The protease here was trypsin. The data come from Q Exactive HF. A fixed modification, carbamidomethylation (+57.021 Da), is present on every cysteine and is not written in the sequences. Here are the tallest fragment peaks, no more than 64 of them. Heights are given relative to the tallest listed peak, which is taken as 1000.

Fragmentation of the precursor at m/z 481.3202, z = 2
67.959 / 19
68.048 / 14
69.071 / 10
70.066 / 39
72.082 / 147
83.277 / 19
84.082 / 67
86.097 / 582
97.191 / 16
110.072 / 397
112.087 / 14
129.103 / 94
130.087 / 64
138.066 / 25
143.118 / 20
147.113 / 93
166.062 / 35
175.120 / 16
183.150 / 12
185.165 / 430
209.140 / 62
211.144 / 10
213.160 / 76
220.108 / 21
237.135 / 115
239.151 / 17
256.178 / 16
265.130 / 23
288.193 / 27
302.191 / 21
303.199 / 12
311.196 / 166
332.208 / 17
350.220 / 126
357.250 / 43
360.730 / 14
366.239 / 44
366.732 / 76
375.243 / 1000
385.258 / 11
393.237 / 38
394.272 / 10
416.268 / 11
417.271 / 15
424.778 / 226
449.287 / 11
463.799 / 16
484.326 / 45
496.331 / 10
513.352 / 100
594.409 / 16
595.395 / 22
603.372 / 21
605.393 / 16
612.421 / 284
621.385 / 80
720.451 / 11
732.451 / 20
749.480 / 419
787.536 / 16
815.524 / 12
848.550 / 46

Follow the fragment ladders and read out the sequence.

The precursor at m/z 481.3202, charge 2+, has a neutral mass of 960.626 Da.

y series | from C-terminus | start H2O + H+ (19.018):
y1 147.113: +128.095 = K
y3 357.250: +210.137 = tentatively L/I + P, order unknown
y4 513.352: +156.102 = R
y5 612.421: +99.069 = V
y6 749.480: +137.059 = H
y7 848.550: +99.070 = V
Between the last y ion and the whole peptide (MH+): 113.08 = L/I

Series: b; read from: N-terminus; start: a proton (1.007):
b2 213.160: +212.153 = tentatively L/I + V, order unknown
b3 350.220: +137.060 = H
b4 449.287: +99.067 = V
b5 605.393: +156.106 = R
b7 815.524: +210.131 = tentatively L/I + P, order unknown
Last b -> MH+ - H2O (whole peptide): 128.10 = K

These steps get as far as LVHVR<gap 210.131>K, leaving the gaps open. Mass does not tell L from I, so L stands for either.

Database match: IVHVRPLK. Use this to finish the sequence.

210.131 Da is PL, whose residues add up to 210.137.
Its calculated mass is 960.623 Da, and the precursor gives 960.626.

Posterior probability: 99%
Fragment ions:
m/z 147.113: y1
m/z 357.250: y3
m/z 513.352: y4
m/z 612.421: y5
m/z 749.480: y6
m/z 375.243: y6++
m/z 848.550: y7
m/z 424.778: y7++
m/z 213.160: b2
m/z 350.220: b3
m/z 449.287: b4
m/z 605.393: b5
m/z 303.199: b5++
m/z 815.524: b7
m/z 129.103: y1-H2O
m/z 130.087: y1-NH3
m/z 595.395: y5-NH3
m/z 732.451: y6-NH3
m/z 366.732: y6-NH3++
m/z 416.268: y7-NH3++
m/z 332.208: b3-H2O
m/z 185.165: a2
m/z 787.536: a7
m/z 183.150: PL-CO internal
m/z 209.140: VH-CO internal
m/z 211.144: PL internal
m/z 237.135: VH internal
m/z 256.178: VR internal
m/z 393.237: HVR internal
m/z 70.066: P immonium
m/z 72.082: V immonium
m/z 84.082: K-NH3 immonium
m/z 86.097: L/I immonium
m/z 110.072: H immonium
m/z 112.087: R-NH3 immonium